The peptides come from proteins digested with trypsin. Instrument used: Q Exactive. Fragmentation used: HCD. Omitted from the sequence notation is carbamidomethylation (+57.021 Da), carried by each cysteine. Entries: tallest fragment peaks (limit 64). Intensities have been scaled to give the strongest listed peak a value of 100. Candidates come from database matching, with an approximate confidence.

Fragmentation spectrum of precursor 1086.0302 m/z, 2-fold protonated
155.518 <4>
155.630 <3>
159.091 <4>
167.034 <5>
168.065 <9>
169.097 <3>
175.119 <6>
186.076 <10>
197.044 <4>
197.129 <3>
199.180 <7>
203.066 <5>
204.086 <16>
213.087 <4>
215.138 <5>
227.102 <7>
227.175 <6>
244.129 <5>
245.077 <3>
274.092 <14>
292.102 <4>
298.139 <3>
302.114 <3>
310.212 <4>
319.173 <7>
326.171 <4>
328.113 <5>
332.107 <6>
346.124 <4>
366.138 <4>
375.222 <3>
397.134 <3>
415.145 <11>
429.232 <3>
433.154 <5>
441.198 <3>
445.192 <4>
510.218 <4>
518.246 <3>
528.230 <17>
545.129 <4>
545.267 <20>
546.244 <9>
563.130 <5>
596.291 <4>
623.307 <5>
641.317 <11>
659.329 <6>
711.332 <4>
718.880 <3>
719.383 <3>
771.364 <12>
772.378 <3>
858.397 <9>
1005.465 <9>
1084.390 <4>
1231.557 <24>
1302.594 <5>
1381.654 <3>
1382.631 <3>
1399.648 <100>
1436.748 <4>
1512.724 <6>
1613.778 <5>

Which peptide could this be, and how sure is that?
ILSDETLPAPEFSPEPESGR
Confidence: firm
Other candidates: -

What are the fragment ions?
[(169.097, "internal PA"), (175.119, "y1"), (197.129, "internal TL-H2O"), (199.180, "a2"), (203.066, "internal SD"), (215.138, "internal TL"), (227.102, "internal PE"), (227.175, "b2"), (245.077, "internal DE"), (298.139, "internal APE"), (319.173, "y3"), (328.113, "internal DET-H2O"), (332.107, "internal SDE"), (346.124, "internal DET"), (429.232, "b4"), (433.154, "internal SDET"), (445.192, "internal LSDE"), (545.267, "y5"), (641.317, "b6-H2O"), (659.329, "b6"), (771.364, "y7"), (858.397, "y8"), (1005.465, "y9"), (1231.557, "y11"), (1302.594, "y12"), (1382.631, "y13-NH3"), (1399.648, "y13"), (1512.724, "y14"), (1613.778, "y15")]

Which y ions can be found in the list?
y1, y3, y5, y7, y8, y9, y11, y12, y13, y14 and y15.

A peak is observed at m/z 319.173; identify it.
At m/z 319.173 the ion is y3, which denotes the last 3 residues (SGR), charge 1+.

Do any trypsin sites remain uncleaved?
Missed sites: 0.